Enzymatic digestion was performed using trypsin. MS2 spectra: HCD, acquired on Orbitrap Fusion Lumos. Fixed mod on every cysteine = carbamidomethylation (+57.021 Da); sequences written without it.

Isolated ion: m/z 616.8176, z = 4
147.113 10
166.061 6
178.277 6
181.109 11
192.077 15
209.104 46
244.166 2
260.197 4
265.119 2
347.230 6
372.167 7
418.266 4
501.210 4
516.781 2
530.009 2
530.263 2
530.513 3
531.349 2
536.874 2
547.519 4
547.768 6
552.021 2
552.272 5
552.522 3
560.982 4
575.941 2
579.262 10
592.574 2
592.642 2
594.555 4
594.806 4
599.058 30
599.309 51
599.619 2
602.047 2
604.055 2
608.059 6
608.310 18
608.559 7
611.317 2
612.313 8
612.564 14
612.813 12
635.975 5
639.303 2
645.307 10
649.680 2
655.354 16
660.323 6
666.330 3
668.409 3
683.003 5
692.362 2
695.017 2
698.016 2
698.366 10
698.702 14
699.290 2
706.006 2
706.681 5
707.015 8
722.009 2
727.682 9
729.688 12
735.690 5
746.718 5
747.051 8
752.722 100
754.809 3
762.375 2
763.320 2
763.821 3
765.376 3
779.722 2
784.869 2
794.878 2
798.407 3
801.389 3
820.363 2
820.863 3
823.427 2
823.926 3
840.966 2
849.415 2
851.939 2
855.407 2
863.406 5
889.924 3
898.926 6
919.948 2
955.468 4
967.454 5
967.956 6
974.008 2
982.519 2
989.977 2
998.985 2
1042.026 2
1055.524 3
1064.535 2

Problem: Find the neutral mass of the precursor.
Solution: (m/z − 1.00728) × 4 = 2463.241 Da.

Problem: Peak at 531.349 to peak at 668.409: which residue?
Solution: The spacing comes out at 137.060. That corresponds to histidine (H), residue mass 137.059.

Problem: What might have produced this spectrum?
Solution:
#1 AHYEPADRAREVQWSHLASLK, almost certain

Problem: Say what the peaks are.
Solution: y1 (147.113), y2 (260.197), y3 (347.230), y4 (418.266), y5 (531.349), y6 (668.409), y14++ (840.966), y14+++ (560.982), y17++ (982.519), y17+++ (655.354), y18+++ (698.366), y19+++ (752.722), y20+++ (798.407), y20++++ (599.058), b2 (209.104), b3 (372.167), b4 (501.210), b13++ (762.375), b14++ (855.407), b15++ (898.926), b15+++ (599.619), b16++ (967.454), b16+++ (645.307), b17+++ (683.003), b18+++ (706.681), b19+++ (735.690), y17-NH3++ (974.008), b15-H2O++ (889.924), a2 (181.109), precursor-H2O++++ (612.313), precursor-NH3++++ (612.564), y20++++ isotope (599.309), precursor-NH3++++ isotope (612.813), y18+++ isotope (698.702), b18+++ isotope (707.015), b16++ isotope (967.956)